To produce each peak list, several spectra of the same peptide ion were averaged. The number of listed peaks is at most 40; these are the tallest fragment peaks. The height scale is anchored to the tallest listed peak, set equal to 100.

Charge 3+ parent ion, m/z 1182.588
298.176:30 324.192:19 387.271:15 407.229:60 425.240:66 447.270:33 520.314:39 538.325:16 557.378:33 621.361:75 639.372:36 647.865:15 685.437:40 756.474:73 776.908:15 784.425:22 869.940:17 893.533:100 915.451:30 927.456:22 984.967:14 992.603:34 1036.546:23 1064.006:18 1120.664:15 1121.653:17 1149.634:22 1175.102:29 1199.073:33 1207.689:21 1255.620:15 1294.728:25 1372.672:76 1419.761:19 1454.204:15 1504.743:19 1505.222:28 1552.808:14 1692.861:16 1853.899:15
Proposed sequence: Q(pyro)IVTLTYPHIGNVGTN(deam)DADEESSQVHAQGLVIR
Confidence: confident, 99%
Modifications: cyclisation to pyroglutamate on Q1 and deamidation on N16; Elemental formula: C153H241N43O54; Calculated monoisotopic mass: 3544.7434 Da; Organism: Escherichia coli
Assigned peaks:
| m/z | ion |
|---|---|
| 387.271 | y3 |
| 557.378 | y5 |
| 685.437 | y6 |
| 756.474 | y7 |
| 893.533 | y8 |
| 447.270 | y8^2+ |
| 992.603 | y9 |
| 1120.664 | y10 |
| 1207.689 | y11 |
| 1294.728 | y12 |
| 647.865 | y12^2+ |
| 1552.808 | y14 |
| 776.908 | y14^2+ |
| 869.940 | y16^2+ |
| 1853.899 | y17 |
| 927.456 | y17^2+ |
| 984.967 | y18^2+ |
| 1064.006 | y20^2+ |
| 1199.073 | y23^2+ |
| 1255.620 | y24^2+ |
| 1372.672 | y26^2+ |
| 1454.204 | y27^2+ |
| 324.192 | b3 |
| 425.240 | b4 |
| 538.325 | b5 |
| 639.372 | b6 |
| 1036.546 | b9 |
| 1149.634 | b10 |
| 1419.761 | b13 |
| 1692.861 | b16 |
| 407.229 | b4-H2O |
| 520.314 | b5-H2O |
| 621.361 | b6-H2O |
| 784.425 | b7-H2O |
| 1121.653 | y10 13C |

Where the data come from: The origin of the sample is Escherichia coli. Fragmentation type: HCD.